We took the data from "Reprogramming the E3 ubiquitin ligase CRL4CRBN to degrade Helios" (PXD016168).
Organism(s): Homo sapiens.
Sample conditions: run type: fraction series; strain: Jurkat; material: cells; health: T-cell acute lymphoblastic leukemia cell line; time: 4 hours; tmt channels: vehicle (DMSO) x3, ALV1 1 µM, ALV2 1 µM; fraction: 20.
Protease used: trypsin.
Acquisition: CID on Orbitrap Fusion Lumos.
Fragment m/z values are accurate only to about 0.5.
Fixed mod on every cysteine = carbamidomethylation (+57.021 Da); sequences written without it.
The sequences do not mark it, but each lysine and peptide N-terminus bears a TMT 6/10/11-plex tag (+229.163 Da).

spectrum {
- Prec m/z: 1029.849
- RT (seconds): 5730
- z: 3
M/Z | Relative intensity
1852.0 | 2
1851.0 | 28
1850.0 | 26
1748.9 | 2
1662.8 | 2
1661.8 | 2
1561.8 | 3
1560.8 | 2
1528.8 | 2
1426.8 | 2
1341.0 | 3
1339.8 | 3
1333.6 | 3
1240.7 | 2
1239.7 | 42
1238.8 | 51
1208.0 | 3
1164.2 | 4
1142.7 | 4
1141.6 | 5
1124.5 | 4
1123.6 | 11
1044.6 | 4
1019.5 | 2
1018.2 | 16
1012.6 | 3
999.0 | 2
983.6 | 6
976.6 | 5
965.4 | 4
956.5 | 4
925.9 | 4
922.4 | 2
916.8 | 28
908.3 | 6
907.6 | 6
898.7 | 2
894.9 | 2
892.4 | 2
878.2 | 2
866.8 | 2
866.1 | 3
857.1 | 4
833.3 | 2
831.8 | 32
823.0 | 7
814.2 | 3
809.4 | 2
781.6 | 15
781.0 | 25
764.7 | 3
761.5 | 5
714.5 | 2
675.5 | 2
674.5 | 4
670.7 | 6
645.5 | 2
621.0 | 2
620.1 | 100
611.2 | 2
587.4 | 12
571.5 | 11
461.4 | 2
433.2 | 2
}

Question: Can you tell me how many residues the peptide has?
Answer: It contains 28 residues.

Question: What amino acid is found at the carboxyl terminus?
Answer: Lysine [K].

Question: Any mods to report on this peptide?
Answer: No, nothing to report.

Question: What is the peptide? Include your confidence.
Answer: GSSPSSCGSSPLNITSTPPPDASSPGGK, probability 0.99

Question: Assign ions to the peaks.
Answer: b3 = 461.4, y10++ = 571.5, y4 = 587.4, y11++ = 620.1, b5 = 645.5, y12++ = 670.7, y5 = 674.5, y5 13C = 675.5, y6 = 761.5, y14++ = 764.7, b14++ = 781.0, b15++ = 831.8, b16-H2O++ = 866.1, b7 = 892.4, b17-H2O++ = 916.8, y19-NH3++ = 1018.2, y9 = 1044.6, b10 or y10-H2O = 1123.6, y10 = 1141.6, y10 13C = 1142.7, b22++ = 1164.2, y11 = 1238.8, y11 13C = 1239.7, b12 = 1333.6, y12 = 1339.8, y13 = 1426.8, b14 = 1560.8, b15 = 1661.8, b15 13C = 1662.8, b16 = 1748.9, b17 = 1850.0, b17 13C = 1851.0

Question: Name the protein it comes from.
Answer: Basic helix-loop-helix ARNT-like protein 1 (BMAL1, O00327), residues 511 to 538.